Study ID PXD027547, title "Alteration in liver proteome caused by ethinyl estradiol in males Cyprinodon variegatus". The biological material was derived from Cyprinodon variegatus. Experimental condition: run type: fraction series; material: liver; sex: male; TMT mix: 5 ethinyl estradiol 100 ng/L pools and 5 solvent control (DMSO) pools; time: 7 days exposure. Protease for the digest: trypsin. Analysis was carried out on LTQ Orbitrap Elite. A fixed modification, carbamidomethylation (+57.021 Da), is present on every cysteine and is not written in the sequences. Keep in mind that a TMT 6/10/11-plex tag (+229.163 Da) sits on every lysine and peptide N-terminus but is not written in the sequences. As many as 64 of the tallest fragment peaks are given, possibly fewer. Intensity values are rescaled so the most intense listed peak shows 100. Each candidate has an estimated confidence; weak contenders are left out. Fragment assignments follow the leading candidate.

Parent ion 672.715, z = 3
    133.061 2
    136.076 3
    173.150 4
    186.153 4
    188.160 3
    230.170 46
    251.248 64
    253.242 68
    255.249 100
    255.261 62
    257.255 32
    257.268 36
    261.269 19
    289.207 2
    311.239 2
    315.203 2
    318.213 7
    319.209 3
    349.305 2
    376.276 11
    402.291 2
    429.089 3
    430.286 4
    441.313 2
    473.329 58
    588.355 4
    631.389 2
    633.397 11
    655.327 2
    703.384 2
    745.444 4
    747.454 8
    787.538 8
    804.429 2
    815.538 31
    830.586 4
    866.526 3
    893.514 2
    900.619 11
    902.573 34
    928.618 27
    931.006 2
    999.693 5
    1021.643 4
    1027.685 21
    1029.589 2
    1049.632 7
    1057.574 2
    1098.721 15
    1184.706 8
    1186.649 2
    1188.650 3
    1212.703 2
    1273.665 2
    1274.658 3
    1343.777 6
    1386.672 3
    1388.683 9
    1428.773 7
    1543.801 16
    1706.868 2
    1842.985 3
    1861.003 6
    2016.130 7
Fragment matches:
y1 376.276
y2 473.329
y3 588.355
y4 703.384
y5 804.429
b2 430.286
b3 787.538
b4 902.573
b5 1049.632
b6 1212.703
b8 1428.773
b9 1543.801
a1 289.207
a2 402.291
a5 1021.643
a6 1184.706
prec 2016.130
immonium Y 136.076
intact tag 230.170
Suggested sequence: SIKDFYTDDPK
Reliability: 99%
Formula: C84[13C]12H149N16[15N]3O27 | Calculated monoisotopic mass: 2015.1184 Da | Intensity explained: 27% | Cleavages seen: 9 of 10 | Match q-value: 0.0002 | Observed mass: 2015.123 Da